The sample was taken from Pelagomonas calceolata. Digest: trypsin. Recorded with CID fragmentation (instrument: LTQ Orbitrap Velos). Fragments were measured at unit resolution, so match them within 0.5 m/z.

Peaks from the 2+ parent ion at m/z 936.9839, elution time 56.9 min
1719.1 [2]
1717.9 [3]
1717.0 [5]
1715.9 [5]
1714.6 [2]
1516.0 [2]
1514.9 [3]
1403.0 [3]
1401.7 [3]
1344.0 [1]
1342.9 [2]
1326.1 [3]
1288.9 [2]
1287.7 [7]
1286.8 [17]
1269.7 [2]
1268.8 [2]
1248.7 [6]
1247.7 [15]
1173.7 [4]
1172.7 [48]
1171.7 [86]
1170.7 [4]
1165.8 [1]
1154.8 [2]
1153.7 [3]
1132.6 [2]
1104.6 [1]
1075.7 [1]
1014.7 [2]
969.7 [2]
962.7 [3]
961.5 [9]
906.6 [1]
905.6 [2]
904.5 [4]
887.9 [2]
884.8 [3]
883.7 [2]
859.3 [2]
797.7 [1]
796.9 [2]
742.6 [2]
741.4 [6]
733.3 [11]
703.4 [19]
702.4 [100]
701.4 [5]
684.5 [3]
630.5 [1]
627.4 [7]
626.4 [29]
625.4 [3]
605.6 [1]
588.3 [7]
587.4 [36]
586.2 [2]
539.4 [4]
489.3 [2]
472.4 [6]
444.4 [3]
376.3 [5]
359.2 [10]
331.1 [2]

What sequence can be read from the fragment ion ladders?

Precursor m/z = 936.9839, charge = 2+, neutral mass = 1871.953 Da.

y series, read from the C-terminus, starting from water plus a proton (19.018):
y1 376.3: +357.3 = K(+229.16)
y2 539.4: +163.1 = Y
y3 626.4: +87.0 = S
y4 741.4: +115.0 = D
y5 904.5: +163.1 = Y
y6 961.5: +57.0 = G
y8 1171.7: +210.2 = maybe L/I + P; order not shown
y9 1286.8: +115.1 = D
y10 1401.7: +114.9 = D
y11 1514.9: +113.2 = L/I
From the last y ion up to MH+: 358.1 = E with the terminal +229.16

Starting from a proton (1.007), the b series reads from the N-terminus:
b1 359.2: +358.2 = E with the terminal +229.16
b2 472.4: +113.2 = L/I
b3 587.4: +115.0 = D
b4 702.4: +115.0 = D
b? 1132.6: +430.2 = an unassigned stretch
b? 1247.7: +115.1 = D
What is left from the last b ion to MH+ less water: 607.2 = an unassigned stretch

These singly charged ions give only part of the sequence: [+229.1629]-ELDD<210.2>GYDSYK[+229.1629]. Each L may be isoleucine.

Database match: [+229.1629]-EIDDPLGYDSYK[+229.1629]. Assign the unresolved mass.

210.2 Da is PL, whose residues add up to 210.137.
The peptide's calculated mass is 1871.956 Da.

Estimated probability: 99%
Marked peaks:
359.2: b1
376.3: y1
444.4: a2
472.4: b2
539.4: y2
587.4: b3
588.3: b3 iso1
626.4: y3
627.4: y3 iso1
684.5: b4-H2O
701.4: y10++
702.4: b4
703.4: b4 iso1
741.4: y4
742.6: y4 iso1
904.5: y5
905.6: y5 iso1
961.5: y6
962.7: y6 iso1
1132.6: b8
1153.7: y8-H2O
1154.8: y8-H2O iso1
1171.7: y8
1172.7: y8 iso1
1247.7: b9
1248.7: b9 iso1
1269.7: y9-NH3
1286.8: y9
1287.7: y9 iso1
1401.7: y10
1514.9: y11
1516.0: y11 iso1